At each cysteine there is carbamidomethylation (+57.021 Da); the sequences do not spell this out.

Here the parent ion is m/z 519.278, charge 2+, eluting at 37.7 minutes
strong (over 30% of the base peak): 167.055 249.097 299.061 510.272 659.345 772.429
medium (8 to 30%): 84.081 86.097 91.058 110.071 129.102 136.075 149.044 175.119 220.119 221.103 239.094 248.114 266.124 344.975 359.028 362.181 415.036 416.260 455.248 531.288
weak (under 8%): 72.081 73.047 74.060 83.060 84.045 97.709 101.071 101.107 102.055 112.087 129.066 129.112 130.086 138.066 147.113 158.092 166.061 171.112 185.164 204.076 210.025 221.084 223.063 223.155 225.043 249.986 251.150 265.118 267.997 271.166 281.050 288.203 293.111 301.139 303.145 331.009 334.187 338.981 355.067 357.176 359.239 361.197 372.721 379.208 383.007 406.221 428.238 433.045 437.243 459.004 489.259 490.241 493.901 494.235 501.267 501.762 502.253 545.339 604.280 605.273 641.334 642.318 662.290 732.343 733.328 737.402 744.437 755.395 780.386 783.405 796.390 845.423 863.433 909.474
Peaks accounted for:
- 84.045: imm. Q-NH3
- 86.097: imm. L/I
- 101.071: a1
- 110.071: imm. H
- 112.087: imm. R-NH3
- 129.066: internal GA
- 129.112: imm. R
- 158.092: y1-NH3
- 175.119: y1
- 223.155: internal HI-CO
- 248.114: b2-H2O
- 249.097: b2-NH3
- 251.150: internal HI
- 266.124: b2
- 288.203: y2
- 357.176: internal IQD
- 359.239: y3
- 361.197: b3-H2O
- 362.181: b3-NH3
- 379.208: b3
- 416.260: y4
- 455.248: y8²⁺
- 489.259: b4-H2O
- 490.241: b4-NH3
- 494.235: internal HIQD
- 510.272: parent-H2O²⁺
- 531.288: y5
- 604.280: b5-H2O
- 605.273: b5-NH3
- 641.334: y6-H2O
- 642.318: y6-NH3
- 659.345: y6
- 662.290: b6-NH3
- 732.343: b7-H2O
- 733.328: b7-NH3
- 755.395: y7-NH3
- 772.429: y7
- 845.423: b8-H2O
- 863.433: b8
Peptide matches:
1) QHIQDGALR, probability 99%
Mods: none
Molecular formula: C43H72N16O14
Cleavages seen: 8 of 8
Protein: Mannosyl-oligosaccharide glucosidase (MOGS, Q13724)
Residues: 159-167
Taxon: Homo sapiens
Neutral mass: 1036.541 Da

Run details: The study covers Homo sapiens and Mus musculus. Proteolysis was carried out with trypsin. Mass spectrometer: Q Exactive.